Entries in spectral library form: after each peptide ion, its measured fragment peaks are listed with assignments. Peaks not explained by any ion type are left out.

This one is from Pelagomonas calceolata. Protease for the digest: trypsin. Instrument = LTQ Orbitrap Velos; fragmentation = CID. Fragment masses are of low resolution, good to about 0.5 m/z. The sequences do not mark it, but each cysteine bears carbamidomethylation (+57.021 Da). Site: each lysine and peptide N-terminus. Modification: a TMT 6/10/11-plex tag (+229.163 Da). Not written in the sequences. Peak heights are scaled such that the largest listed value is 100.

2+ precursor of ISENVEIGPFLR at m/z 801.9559
315.25 | 18 (a1);
343.27 | 25 (b1);
430.39 | 19 (b2);
531.42 | 11 (a3);
532.47 | 11 (y4);
559.38 | 30 (b3);
572.43 | 34 (y5-17);
589.54 | 36 (y5);
590.52 | 11 (y5 iso1);
673.42 | 43 (b4);
674.48 | 17 (b4 iso1);
685.48 | 12 (y6-17);
702.51 | 91 (y6);
744.60 | 17 (a5);
772.55 | 50 (b5);
773.52 | 26 (b5 iso1);
831.57 | 28 (y7);
832.54 | 14 (y7 iso1);
901.60 | 100 (b6);
902.62 | 48 (b6 iso1);
930.63 | 14 (y8);
1014.68 | 43 (b7);
1015.71 | 27 (b7 iso1);
1044.71 | 31 (y9);
1045.69 | 21 (y9 iso1);
1071.70 | 24 (b8);
1072.70 | 17 (b8 iso1);
1173.75 | 13 (y10);
1260.82 | 73 (y11);
1261.79 | 41 (y11 iso1);
1429.00 | 17 (b11)
Est. probability: 0.99

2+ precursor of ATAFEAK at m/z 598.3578
273.19 | 21 (a1);
301.18 | 39 (b1);
358.26 | 14 (y1-18);
374.26 | 9 (a2);
376.29 | 43 (y1);
377.24 | 7 (y1 iso1);
402.24 | 44 (b2);
403.19 | 7 (b2 iso1);
429.32 | 10 (y2-18);
445.30 | 18 (a3);
447.34 | 100 (y2);
448.35 | 23 (y2 iso1);
455.27 | 13 (b3-18);
473.30 | 49 (b3);
558.39 | 17 (y3-18);
620.44 | 27 (b4);
621.42 | 11 (b4 iso1);
723.51 | 61 (y4);
724.49 | 14 (y4 iso1);
749.46 | 67 (b5);
750.45 | 24 (b5 iso1);
794.50 | 44 (y5);
795.47 | 16 (y5 iso1);
820.52 | 24 (b6);
821.63 | 9 (b6 iso1);
895.59 | 60 (y6);
896.58 | 22 (y6 iso1)
Est. probability: 0.99

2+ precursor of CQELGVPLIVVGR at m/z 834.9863
390.14 | 24 (b1);
518.25 | 21 (b2);
619.40 | 24 (a3);
647.35 | 60 (b3);
648.28 | 17 (b3 iso1);
656.40 | 15 (y6);
753.59 | 87 (y7);
754.66 | 26 (y7 iso1);
760.44 | 52 (b4);
789.53 | 25 (a5);
800.46 | 32 (b5-17);
888.55 | 21 (a6);
909.70 | 35 (y9);
910.68 | 25 (y9 iso1);
916.58 | 100 (b6);
917.59 | 46 (b6 iso1);
1022.74 | 36 (y10);
1126.73 | 17 (b8);
1151.81 | 25 (y11)
Est. probability: 0.99

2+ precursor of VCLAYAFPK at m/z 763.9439
301.23 | 9 (a1);
329.19 | 12 (b1);
376.26 | 20 (y1);
377.41 | 4 (y1 iso1);
461.21 | 6 (a2);
472.30 | 6 (b2-17);
473.34 | 100 (y2);
474.35 | 20 (y2 iso1);
489.28 | 23 (b2);
490.28 | 6 (b2 iso1);
574.37 | 11 (a3);
602.43 | 26 (b3);
620.36 | 28 (y3);
621.37 | 9 (y3 iso1);
645.41 | 4 (a4);
673.43 | 39 (b4);
674.39 | 17 (b4 iso1);
691.49 | 25 (y4);
692.48 | 11 (y4 iso1);
836.49 | 31 (b5);
854.57 | 25 (y5);
855.58 | 14 (y5 iso1);
907.53 | 51 (b6);
908.61 | 23 (b6 iso1);
925.57 | 16 (y6);
926.56 | 9 (y6 iso1);
1026.57 | 5 (a7);
1038.72 | 7 (y7);
1039.64 | 4 (y7 iso1);
1054.61 | 35 (b7);
1055.62 | 28 (b7 iso1);
1198.64 | 17 (y8);
1199.72 | 9 (y8 iso1)
Est. probability: 0.99